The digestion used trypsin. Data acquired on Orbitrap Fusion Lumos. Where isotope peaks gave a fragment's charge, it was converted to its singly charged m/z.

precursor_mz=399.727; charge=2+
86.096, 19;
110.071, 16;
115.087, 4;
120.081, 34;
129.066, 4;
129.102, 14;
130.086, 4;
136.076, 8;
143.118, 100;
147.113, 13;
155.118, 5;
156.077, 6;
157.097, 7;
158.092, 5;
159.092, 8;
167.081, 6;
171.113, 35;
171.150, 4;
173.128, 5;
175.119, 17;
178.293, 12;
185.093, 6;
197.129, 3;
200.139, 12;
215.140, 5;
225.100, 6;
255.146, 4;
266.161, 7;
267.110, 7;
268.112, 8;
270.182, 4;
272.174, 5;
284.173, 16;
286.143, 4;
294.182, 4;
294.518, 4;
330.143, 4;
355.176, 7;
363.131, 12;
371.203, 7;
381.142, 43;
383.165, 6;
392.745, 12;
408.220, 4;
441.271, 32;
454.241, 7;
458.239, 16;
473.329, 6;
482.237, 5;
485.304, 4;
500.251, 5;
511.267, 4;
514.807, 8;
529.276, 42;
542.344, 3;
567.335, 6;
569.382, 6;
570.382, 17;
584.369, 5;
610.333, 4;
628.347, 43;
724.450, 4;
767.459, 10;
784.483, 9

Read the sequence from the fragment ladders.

Given a precursor m/z of 399.727 and a charge of 2+, the neutral mass equals 797.439 Da.

Start at 19.018 (water plus a proton) and follow the y series from the C-terminus:
y1 147.113: +128.095 = K
y2 284.173: +137.060 = H
y3 371.203: +87.030 = S
y4 458.239: +87.036 = S
y5 529.276: +71.037 = A
y6 628.347: +99.071 = V
Step from the last y ion to MH+: 170.10 = possibly A + V, or G + L/I

b ladder (N-terminus first), start = proton (1.007):
b2 171.113: +170.106 = possibly A + V, or G + L/I
b3 270.182: +99.069 = V

Putting the steps together: {170.106}VASSHK. This is not a full sequence.

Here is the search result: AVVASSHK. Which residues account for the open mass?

The gap of 170.106 is AV, calculated 170.106.
Peptide mass: 797.440 Da (calculated).

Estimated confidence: secure
Peak identities:
110.071 H immonium
129.102 y1-H2O
130.086 y1-NH3
143.118 a2
147.113 y1
171.113 b2
225.100 int SH
266.161 y2-H2O
270.182 b3
284.173 y2
371.203 y3
458.239 y4
511.267 y5-H2O
529.276 y5
610.333 y6-H2O
628.347 y6